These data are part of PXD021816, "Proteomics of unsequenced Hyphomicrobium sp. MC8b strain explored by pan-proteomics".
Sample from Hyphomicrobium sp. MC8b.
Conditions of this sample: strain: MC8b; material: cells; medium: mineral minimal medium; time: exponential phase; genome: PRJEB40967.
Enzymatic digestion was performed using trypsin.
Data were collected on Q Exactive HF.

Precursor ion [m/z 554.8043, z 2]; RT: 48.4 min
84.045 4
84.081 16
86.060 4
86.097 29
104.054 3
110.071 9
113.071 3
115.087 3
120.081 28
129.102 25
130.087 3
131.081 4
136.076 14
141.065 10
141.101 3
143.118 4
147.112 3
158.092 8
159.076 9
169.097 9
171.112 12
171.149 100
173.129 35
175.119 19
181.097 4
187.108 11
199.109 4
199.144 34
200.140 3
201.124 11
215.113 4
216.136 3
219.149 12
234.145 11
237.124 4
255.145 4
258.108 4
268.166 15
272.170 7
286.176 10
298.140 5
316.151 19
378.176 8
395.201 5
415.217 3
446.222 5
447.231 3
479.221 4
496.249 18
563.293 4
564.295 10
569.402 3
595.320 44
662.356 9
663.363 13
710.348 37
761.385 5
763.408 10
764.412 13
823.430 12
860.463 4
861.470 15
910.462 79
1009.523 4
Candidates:
1. VVSIDVTYGR [99%]
Modified residues: none; Precursor error: +1.5 ppm; Intensity explained: 65%; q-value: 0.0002; Protein: Uncharacterized protein (SAMN04488557_3905, A0A1I7NW52); Residues whose order the peaks leave open: Y8-G9
Ions assigned:
84.045 4 none
84.081 16 none
86.060 4 none
86.097 29 Imm-L/I
104.054 3 none
110.071 9 none
113.071 3 none
115.087 3 none
120.081 28 none
129.102 25 none
130.087 3 none
131.081 4 none
136.076 14 Imm-Y
141.065 10 none
141.101 3 none
143.118 4 none
147.112 3 none
158.092 8 y1-NH3
159.076 9 none
169.097 9 internal-VS-H2O
171.112 12 none
171.149 100 a2
173.129 35 internal-SI-CO
175.119 19 y1
181.097 4 none
187.108 11 internal-VS
199.109 4 none
199.144 34 b2
200.140 3 none
201.124 11 internal-SI
215.113 4 y2-NH3
216.136 3 none
219.149 12 none
234.145 11 none
237.124 4 none
255.145 4 none
258.108 4 none
268.166 15 b3-H2O
272.170 7 none
286.176 10 b3
298.140 5 internal-SID-H2O
316.151 19 internal-SID
378.176 8 y3-NH3
395.201 5 y3
415.217 3 internal-VSID
446.222 5 none
447.231 3 none
479.221 4 y4-NH3
496.249 18 y4
563.293 4 none
564.295 10 none
569.402 3 none
595.320 44 y5
662.356 9 none
663.363 13 none
710.348 37 y6
761.385 5 none
763.408 10 none
764.412 13 none
823.430 12 y7
860.463 4 none
861.470 15 none
910.462 79 y8
1009.523 4 y9